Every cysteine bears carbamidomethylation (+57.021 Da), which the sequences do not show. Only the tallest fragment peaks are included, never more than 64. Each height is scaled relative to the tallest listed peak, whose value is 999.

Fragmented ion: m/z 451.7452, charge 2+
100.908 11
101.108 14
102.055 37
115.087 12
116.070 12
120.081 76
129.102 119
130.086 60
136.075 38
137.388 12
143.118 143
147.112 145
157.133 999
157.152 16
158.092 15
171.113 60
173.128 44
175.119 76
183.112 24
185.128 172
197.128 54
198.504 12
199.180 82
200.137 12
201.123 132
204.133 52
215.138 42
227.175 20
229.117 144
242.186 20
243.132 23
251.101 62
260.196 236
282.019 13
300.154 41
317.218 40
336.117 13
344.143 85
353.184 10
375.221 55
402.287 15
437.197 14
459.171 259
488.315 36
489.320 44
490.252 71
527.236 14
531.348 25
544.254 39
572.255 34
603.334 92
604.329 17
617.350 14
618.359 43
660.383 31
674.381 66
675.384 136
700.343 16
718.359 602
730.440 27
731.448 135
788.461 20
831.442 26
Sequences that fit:
1. AIDLDDIK (high)
Modifications: none; Formula: C39H67N9O15; Share of listed intensity explained: 66%; Precursor neutral mass: 901.476 Da; Stretches of unproven order: none
Labelled peaks: 101.108 Imm-K; 129.102 y1-H2O; 130.086 y1-NH3; 147.112 y1; 157.133 a2; 185.128 b2; 201.123 internal-ID-CO; 229.117 internal-ID; 242.186 y2-H2O; 260.196 y2; 300.154 b3; 344.143 internal-DLD; 375.221 y3; 459.171 internal-DLDD; 490.252 y4; 603.334 y5; 700.343 y6-H2O; 718.359 y6; 831.442 y7

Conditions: Organism(s): Marchantia polymorpha. For digestion, trypsin was used. Mass spectrometer Q Exactive Plus, fragmentation HCD.